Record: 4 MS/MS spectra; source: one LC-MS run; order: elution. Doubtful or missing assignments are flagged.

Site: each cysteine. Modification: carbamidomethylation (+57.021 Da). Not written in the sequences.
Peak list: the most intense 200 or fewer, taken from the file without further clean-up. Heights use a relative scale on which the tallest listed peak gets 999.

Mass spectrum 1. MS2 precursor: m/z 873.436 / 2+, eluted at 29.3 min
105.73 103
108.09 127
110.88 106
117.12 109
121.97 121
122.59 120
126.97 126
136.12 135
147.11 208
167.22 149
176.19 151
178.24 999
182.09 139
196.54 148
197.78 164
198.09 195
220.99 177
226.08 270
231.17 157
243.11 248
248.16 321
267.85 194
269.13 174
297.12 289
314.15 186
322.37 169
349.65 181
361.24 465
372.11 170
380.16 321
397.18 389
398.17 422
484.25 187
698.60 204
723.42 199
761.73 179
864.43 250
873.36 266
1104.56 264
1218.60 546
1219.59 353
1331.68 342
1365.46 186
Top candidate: QNATINSEDNNAILTK
Match probability: 99%
Marked peaks:
mz,ion
147.11,y(1)
226.08,b(2)-17
243.11,b(2)
248.16,y(2)
297.12,b(3)-17
314.15,b(3)
361.24,y(3)
397.18,b(4)-18
398.17,b(4)-17
864.43,prec-18^2
1104.56,y(10)
1218.60,y(11)
1219.59,y(11) M+1
1331.68,y(12)

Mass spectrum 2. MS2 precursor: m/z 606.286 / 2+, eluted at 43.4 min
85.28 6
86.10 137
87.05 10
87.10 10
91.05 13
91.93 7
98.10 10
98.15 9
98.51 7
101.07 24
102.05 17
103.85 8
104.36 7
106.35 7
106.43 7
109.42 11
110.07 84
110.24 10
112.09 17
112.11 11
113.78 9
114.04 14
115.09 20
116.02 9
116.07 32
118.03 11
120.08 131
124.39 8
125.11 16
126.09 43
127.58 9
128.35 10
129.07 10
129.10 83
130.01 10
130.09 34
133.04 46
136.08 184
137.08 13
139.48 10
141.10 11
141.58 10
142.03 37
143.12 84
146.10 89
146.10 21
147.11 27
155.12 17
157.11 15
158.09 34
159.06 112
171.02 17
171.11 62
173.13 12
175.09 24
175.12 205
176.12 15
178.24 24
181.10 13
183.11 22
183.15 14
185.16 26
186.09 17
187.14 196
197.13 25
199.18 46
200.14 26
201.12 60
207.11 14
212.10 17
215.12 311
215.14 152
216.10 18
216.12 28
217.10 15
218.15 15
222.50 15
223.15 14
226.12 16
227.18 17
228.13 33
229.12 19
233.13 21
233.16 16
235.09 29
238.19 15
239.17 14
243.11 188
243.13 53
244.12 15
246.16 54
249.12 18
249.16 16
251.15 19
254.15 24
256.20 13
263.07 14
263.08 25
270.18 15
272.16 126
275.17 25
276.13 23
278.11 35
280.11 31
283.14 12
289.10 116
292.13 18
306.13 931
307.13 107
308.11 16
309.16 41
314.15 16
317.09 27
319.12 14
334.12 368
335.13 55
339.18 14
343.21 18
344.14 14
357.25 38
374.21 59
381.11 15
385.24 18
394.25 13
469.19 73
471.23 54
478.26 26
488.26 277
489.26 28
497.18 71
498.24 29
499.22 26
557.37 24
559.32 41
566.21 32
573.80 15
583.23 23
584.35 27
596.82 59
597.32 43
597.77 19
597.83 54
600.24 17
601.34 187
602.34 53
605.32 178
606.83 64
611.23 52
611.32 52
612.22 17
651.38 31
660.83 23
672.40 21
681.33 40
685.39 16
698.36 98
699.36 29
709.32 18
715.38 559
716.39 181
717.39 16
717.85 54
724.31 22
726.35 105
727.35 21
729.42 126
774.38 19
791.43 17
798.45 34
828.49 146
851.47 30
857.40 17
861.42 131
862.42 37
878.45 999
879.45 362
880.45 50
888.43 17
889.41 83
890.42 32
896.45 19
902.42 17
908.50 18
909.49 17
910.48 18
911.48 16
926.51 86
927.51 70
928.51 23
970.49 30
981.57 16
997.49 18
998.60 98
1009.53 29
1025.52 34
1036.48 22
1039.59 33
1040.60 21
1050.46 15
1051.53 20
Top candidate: [Delta:H(2)C(2)]-CFYNINQAR
Match probability: 90%
Marked peaks:
mz,ion
86.10,imm. L/I
87.05,imm. N
87.10,imm. L/I M+1
101.07,imm. Q
112.09,imm. R-17
120.08,imm. F
133.04,imm. C(cam)
136.08,imm. Y
137.08,imm. Y M+1
157.11,y(1)-18
158.09,y(1)-17
159.06,a(1)
175.12,y(1)
176.12,y(1) M+1
200.14,NI-28 internal
228.13,NI internal
246.16,y(2)
278.11,YN internal
306.13,a(2)
307.13,a(2) M+1
314.15,NQA internal
334.12,b(2)
335.13,b(2) M+1
374.21,y(3)
469.19,a(3)
471.23,y(4)-17
488.26,y(4)
489.26,y(4) M+1
497.18,b(3)
583.23,a(4)
597.77,prec-17^2
601.34,y(5)
602.34,y(5) M+1
611.23,b(4)
698.36,y(6)-17
699.36,y(6)-17 M+1
715.38,y(6)
716.39,y(6) M+1
717.39,y(6) M+2
724.31,b(5)
861.42,y(7)-17
862.42,y(7)-17 M+1
878.45,y(7)
879.45,y(7) M+1
880.45,y(7) M+2
1025.52,y(8)

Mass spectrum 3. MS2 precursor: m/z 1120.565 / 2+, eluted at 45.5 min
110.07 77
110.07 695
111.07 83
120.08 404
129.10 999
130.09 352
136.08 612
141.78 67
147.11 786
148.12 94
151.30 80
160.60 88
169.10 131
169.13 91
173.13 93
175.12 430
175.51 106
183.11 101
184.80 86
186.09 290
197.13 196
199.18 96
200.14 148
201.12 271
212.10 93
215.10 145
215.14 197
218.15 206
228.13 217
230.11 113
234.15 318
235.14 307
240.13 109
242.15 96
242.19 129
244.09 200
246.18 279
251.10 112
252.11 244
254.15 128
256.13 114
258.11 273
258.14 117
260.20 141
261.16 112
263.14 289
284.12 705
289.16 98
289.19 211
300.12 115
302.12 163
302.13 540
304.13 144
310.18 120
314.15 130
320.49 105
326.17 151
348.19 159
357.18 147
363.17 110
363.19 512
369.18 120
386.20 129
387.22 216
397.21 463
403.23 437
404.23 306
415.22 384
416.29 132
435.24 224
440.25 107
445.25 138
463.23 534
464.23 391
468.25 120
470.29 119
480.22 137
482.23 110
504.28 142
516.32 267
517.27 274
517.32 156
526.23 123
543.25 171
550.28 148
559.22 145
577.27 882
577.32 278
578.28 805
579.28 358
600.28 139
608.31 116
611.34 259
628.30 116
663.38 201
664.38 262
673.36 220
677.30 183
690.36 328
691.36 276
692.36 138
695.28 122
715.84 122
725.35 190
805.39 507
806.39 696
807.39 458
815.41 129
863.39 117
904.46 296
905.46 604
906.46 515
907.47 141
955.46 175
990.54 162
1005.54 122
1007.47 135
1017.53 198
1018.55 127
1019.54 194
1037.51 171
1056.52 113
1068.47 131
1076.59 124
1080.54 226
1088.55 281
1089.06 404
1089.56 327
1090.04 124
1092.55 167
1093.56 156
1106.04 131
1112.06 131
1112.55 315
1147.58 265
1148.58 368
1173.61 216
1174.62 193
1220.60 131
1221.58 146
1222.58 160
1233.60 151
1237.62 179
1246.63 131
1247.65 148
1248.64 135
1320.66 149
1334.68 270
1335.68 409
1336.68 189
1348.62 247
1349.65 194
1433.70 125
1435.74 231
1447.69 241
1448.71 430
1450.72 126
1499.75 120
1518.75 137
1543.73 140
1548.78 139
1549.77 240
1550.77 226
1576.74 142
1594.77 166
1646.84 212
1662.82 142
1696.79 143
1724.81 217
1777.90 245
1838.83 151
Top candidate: [Delta:H(2)C(2)]-TSSIITYNSGNAVETVTISEK
Match probability: 90%
Marked peaks:
mz,ion
129.10,y(1)-18
130.09,y(1)-17
136.08,imm. Y
147.11,y(1)
148.12,y(1) M+1
215.10,b(2)
258.14,y(2)-18
284.12,b(3)-18
302.13,b(3)
363.19,y(3)
387.22,a(4)
397.21,b(4)-18
415.22,b(4)
577.32,y(5)
611.34,b(6)-18
806.39,y(15)^2
904.46,y(17)-18^2
1005.54,y(9)
1076.59,y(10)
1112.06,prec-17^2
1173.61,y(11)-17
1247.65,y(12)
1448.71,y(14)
1594.77,y(15)-17

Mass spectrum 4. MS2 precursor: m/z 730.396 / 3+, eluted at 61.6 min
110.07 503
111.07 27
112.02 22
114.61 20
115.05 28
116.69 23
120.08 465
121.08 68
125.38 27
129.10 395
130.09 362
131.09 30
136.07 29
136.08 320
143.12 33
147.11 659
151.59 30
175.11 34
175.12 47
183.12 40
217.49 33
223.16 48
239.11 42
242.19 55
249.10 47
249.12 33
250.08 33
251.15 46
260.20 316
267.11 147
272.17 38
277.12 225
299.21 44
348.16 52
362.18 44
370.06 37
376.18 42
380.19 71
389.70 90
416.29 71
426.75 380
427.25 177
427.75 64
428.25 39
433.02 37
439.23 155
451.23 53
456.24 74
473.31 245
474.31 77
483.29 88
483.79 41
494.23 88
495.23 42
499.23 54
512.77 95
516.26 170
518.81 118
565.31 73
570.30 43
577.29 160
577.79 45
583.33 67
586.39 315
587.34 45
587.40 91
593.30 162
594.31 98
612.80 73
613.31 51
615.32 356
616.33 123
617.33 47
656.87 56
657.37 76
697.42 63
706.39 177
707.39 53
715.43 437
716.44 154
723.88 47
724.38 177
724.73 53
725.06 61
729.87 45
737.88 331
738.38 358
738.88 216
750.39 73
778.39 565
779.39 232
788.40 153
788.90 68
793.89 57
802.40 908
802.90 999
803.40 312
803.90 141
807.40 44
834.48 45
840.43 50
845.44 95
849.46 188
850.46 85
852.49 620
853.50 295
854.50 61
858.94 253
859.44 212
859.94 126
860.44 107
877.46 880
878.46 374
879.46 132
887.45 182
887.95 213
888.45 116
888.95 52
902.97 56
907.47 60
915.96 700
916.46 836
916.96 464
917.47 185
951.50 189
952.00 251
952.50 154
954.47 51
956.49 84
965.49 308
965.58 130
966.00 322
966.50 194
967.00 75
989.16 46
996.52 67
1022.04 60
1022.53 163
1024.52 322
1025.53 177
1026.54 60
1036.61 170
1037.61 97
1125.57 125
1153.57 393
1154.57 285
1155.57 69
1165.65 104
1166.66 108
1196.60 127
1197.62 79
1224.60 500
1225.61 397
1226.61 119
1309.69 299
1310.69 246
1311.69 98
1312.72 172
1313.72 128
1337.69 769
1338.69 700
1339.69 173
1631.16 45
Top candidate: [Delta:H(2)C(2)]-RGFEVYVFEALHEIGGVLK
Match probability: 55%
Alternatives: something else (45%)
Marked peaks:
mz,ion
110.07,imm. H
111.07,imm. H M+1
120.08,imm. F
121.08,imm. F M+1
129.10,y(1)-18
130.09,y(1)-17
131.09,y(1)-17 M+1
136.08,imm. Y
147.11,y(1)
183.12,b(1)
223.16,LH-28 internal
239.11,HE-28 internal
242.19,y(2)-18
249.10,HE-18 internal
249.12,FE-28 internal
251.15,LH internal
260.20,y(2)
267.11,HE internal
277.12,FE internal
348.16,FEA internal
362.18,LHE-18 internal
376.18,FEV internal
380.19,LHE internal
389.70,b(6)^2
416.29,y(4)
426.75,y(8)^2
427.25,y(8)^2 M+1
427.75,y(8)^2 M+2
428.25,y(8)^2 M+3
439.23,b(7)^2
451.23,EALH internal
473.31,y(5)
474.31,y(5) M+1
483.29,y(9)^2
483.79,y(9)^2 M+1
499.23,b(4)-17
512.77,b(8)^2
516.26,b(4)
518.81,y(10)^2
577.29,b(9)^2
577.79,b(9)^2 M+1
583.33,y(11)^2
586.39,y(6)
587.40,y(6) M+1
612.80,b(10)^2
613.31,b(10)^2 M+1
615.32,b(5)
616.33,b(5) M+1
617.33,b(5) M+2
656.87,y(12)^2
657.37,y(12)^2 M+1
697.42,y(7)-18
715.43,y(7)
716.44,y(7) M+1
724.38,prec-18^3
737.88,b(12)^2
738.38,b(12)^2 M+1
738.88,b(12)^2 M+2
750.39,a(6)
778.39,b(6)
779.39,b(6) M+1
802.40,b(13)^2
802.90,b(13)^2 M+1
803.40,b(13)^2 M+2
803.90,b(13)^2 M+3
834.48,y(8)-18
849.46,a(7)
850.46,a(7) M+1
852.49,y(8)
853.50,y(8) M+1
854.50,y(8) M+2
858.94,b(14)^2
859.44,b(14)^2 M+1
859.94,b(14)^2 M+2
860.44,b(14)^2 M+3
877.46,b(7)
878.46,b(7) M+1
879.46,b(7) M+2
887.45,b(15)^2
887.95,b(15)^2 M+1
888.45,b(15)^2 M+2
888.95,b(15)^2 M+3
915.96,b(16)^2
916.46,b(16)^2 M+1
916.96,b(16)^2 M+2
917.47,b(16)^2 M+3
956.49,b(17)-18^2
965.49,b(17)^2
965.58,y(9)
966.00,b(17)^2 M+1
966.50,b(17)^2 M+2
967.00,b(17)^2 M+3
1022.04,b(18)^2
1024.52,b(8)
1025.53,b(8) M+1
1026.54,b(8) M+2
1036.61,y(10)
1037.61,y(10) M+1
1125.57,a(9)
1153.57,b(9)
1154.57,b(9) M+1
1155.57,b(9) M+2
1165.65,y(11)
1166.66,y(11) M+1
1196.60,a(10)
1197.62,a(10) M+1
1224.60,b(10)
1225.61,b(10) M+1
1226.61,b(10) M+2
1309.69,a(11)
1310.69,a(11) M+1
1311.69,a(11) M+2
1312.72,y(12)
1313.72,y(12) M+1
1337.69,b(11)
1338.69,b(11) M+1
1339.69,b(11) M+2

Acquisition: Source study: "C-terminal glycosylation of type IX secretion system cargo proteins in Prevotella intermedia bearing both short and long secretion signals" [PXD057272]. This sample is of Prevotella intermedia ATCC 25611 = DSM 20706 origin. The study characterises C-terminal glycosylation and signal cleavage of type IX secretion system cargo proteins in Prevotella intermedia, which carry short or long C-terminal signal domains. Membrane and outer membrane vesicle fractions were partially deglycosylated, separated by SDS-PAGE into gel segments and analysed by LC-MS/MS; culture fluid proteins below 10 kDa were analysed to locate cleavage sites. Sample conditions: strain: ATCC 25611; medium: brain-heart infusion and tryptic soy broth with hemin, vitamin K and cysteine; time: 24 h growth. Protein digestion was performed with trypsin. Run on Orbitrap Fusion Lumos.